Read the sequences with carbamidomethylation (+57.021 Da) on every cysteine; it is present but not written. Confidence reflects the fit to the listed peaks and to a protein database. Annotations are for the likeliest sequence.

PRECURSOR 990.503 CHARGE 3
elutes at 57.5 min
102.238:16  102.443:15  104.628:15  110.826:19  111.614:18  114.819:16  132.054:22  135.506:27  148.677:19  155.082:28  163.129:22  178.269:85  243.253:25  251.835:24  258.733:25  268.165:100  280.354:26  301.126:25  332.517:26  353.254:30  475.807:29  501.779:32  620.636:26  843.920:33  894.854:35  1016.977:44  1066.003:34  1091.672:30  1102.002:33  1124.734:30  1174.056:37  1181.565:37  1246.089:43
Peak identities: 155.082 = b2, 268.165 = b3, 1066.003 = y17-NH3++, 1181.565 = y19++
Sequence: GPLLVQDVVFTDEMAHFDRERIPER
How sure: 0.60

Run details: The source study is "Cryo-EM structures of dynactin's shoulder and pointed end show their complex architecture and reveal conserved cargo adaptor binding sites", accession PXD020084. The sample was taken from Homo sapiens. Conditions of this sample: run type: fraction series; material: purified dynactin complex from brain; treatment: BS3 crosslinking; dose: 1.5 mM BS3; time: 2 hours crosslinking at 4 °C; extract: strong cation exchange crosslink enrichment; fraction: SCX fractions 20-21. The sample was digested using trypsin. The experiment used Orbitrap Fusion Lumos as its mass spectrometer.